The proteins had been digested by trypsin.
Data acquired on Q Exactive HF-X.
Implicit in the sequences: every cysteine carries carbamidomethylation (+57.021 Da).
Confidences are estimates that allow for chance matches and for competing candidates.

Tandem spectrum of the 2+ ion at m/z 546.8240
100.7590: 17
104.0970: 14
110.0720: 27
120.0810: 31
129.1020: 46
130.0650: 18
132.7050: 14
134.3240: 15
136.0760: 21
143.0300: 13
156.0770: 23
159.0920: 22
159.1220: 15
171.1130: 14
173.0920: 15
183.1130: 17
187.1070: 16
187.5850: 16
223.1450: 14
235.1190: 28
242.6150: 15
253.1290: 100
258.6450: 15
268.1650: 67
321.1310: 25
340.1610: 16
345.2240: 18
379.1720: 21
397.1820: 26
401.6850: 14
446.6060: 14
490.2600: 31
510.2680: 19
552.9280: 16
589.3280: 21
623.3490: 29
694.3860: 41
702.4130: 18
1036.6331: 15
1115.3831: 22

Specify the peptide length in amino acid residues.
Residue count: 11.

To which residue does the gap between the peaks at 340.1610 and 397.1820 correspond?
The gap amounts to 57.0210; the matching residue is glycine (G) at residue mass 57.0215.

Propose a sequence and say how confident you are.
ATLLALLGSPH
Estimated confidence: very strong

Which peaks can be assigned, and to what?
y2 = 253.1290, b3-H2O = 268.1650, y7 = 694.3860, y6 = 623.3490, y2-H2O = 235.1190, Imm-H = 110.0720, y4 = 397.1820, y1 = 156.0770, y4-H2O = 379.1720, y5 = 510.2680, y3 = 340.1610, b2 = 173.0920, internal-LG = 171.1130

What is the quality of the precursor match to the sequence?
Calculation gives m/z 546.8242, hence an error of -0.4 ppm.

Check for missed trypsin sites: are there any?
None.

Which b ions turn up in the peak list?
b2.

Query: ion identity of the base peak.
m/z 253.1290 is labelled y2, which refers to the last 2 residues (PH), charge 1+.